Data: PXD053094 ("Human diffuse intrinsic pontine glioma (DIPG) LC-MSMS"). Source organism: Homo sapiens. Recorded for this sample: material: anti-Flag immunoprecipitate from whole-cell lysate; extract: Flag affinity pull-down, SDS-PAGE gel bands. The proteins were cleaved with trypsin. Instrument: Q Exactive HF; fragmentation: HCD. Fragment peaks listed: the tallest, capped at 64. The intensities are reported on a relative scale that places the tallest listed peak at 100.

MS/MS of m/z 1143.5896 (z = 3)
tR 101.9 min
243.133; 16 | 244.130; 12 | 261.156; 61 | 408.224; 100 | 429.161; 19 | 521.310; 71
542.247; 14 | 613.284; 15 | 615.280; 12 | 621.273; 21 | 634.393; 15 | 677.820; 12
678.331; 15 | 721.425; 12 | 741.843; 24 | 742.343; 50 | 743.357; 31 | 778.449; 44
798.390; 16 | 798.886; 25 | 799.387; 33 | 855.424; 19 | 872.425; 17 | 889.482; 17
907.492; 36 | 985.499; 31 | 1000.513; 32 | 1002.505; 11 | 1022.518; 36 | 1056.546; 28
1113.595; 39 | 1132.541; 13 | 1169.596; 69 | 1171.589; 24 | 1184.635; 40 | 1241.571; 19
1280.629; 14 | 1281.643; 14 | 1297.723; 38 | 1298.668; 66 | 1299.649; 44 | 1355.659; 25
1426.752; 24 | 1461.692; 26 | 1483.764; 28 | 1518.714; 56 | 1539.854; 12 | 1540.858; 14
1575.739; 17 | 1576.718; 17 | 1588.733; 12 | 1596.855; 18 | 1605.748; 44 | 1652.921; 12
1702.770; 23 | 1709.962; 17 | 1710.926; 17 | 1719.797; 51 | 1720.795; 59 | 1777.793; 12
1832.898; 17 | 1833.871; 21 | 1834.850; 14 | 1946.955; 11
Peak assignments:
y2 +NK 261.16
y3 +F 408.22
y4 +I 521.31
y5 +I 634.39
y6 +S 721.43
y7 +G 778.45
y8 +E 907.49
y9 +D 1022.52
y10 +F 1169.60
y12 +YE 1461.69
y13 +G 1518.71
y14 +S 1605.75
y15 +N 1719.80
b10 1000.51
b11 +I 1113.60
b12 +A 1184.64
b13 +L 1297.72
b15 +E[+57.0215]L 1596.86
b16 +L 1709.96
y2-NH3 244.13
y8-H2O 889.48
y11-H2O 1280.63
y14-NH3 1588.73
y15-NH3 1702.77
y23-NH3(2+) 1299.65
int. PPTFGD 615.28
y11-H2O isotope 1281.64
y15 isotope 1720.80
Top candidate: KPPTFGDASVIALE[+57.0215]LLNSGYEFDEGSIIFNK (70%); something unlisted (30%)